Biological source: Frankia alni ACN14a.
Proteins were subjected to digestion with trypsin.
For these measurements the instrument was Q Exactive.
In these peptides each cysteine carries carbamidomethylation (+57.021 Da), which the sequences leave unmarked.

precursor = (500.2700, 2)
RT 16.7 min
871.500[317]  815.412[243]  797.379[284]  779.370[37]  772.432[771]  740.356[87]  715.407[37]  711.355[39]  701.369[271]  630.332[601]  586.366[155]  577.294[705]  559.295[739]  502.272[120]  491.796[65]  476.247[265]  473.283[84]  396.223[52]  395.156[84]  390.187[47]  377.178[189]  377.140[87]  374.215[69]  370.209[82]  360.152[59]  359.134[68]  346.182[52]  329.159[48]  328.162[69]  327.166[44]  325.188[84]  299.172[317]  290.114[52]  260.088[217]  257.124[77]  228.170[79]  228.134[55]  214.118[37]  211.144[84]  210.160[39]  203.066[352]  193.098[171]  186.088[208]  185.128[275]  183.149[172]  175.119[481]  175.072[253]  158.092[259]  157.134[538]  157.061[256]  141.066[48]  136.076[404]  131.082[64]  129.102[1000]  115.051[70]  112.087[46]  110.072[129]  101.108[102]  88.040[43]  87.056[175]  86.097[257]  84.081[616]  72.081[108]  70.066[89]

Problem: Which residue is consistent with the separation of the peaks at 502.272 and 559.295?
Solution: Spacing 57.023 -> glycine (G), residue mass 57.021.

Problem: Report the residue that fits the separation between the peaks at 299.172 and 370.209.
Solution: Gap of 71.037 observed, consistent with residue mass 71.037 for alanine (A).

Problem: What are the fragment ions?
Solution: y1 = 175.119, y3 = 346.182, y5 = 502.272, y6 = 559.295, y7 = 630.332, y8 = 701.369, y9 = 815.412, b2 = 185.128, b3 = 299.172, b4 = 370.209, y1-NH3 = 158.092, y3-NH3 = 329.159, a2 = 157.134, internal-AGG = 186.088, internal-GGV = 214.118, internal-NAA = 257.124, internal-GGVN = 328.162, immonium V = 72.081, immonium L/I = 86.097, immonium N = 87.056, immonium R-NH3 = 112.087

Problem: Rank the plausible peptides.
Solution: ALNAAGGVNGR
Match probability: 99%
Probable second peptide in the scan: KVGELVAQR/2 at m/z 500.30, with b2 = 228.170, y3 = 374.215, y4 = 473.283, y5 = 586.366, y6 = 715.407, y7 = 772.432, y8 = 871.500